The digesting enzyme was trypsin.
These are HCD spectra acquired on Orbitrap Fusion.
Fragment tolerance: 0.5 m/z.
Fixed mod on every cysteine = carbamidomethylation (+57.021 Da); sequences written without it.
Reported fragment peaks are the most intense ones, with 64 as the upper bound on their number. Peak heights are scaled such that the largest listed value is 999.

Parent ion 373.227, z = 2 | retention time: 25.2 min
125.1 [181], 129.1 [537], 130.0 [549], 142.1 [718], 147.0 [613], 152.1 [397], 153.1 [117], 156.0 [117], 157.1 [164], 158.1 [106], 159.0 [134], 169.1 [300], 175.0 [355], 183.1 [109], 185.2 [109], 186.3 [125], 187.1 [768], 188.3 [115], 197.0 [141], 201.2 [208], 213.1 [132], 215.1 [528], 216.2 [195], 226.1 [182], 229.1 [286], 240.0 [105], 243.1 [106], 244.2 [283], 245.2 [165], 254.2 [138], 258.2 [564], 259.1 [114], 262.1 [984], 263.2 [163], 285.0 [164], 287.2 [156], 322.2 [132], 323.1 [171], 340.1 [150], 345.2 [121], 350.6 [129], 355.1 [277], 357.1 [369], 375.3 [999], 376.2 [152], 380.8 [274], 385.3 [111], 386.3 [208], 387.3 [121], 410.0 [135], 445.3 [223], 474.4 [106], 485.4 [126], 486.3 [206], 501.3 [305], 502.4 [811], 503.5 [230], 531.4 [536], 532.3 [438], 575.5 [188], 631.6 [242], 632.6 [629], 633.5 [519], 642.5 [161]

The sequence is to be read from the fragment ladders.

The uncharged mass of the precursor at m/z 373.227 (2+) is 744.439 Da.

y ions read from the C-terminal end; the starting point is water plus a proton (19.018):
y1 147.0: +128.0 = K/Q
y2 262.1: +115.1 = D
y3 375.3: +113.2 = L/I
y4 474.4: +99.1 = V
y5 531.4: +57.0 = G
y6 632.6: +101.2 = T
The gap from the last y ion to the whole peptide (MH+) is 112.8, which corresponds to L/I

Matched to LTGVIDK, 744.438 Da calc. The masses do not tell L from I or K from Q, so that choice is not read from the ladders.

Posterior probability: 99%
Peak labels:
* 129.1 = y1-H2O
* 147.0 = y1
* 187.1 = a2
* 197.0 = b2-H2O
* 215.1 = b2
* 244.2 = a3
* 254.2 = b3-H2O
* 262.1 = y2
* 375.3 = y3
* 376.2 = y3 isotope
* 474.4 = y4
* 531.4 = y5
* 632.6 = y6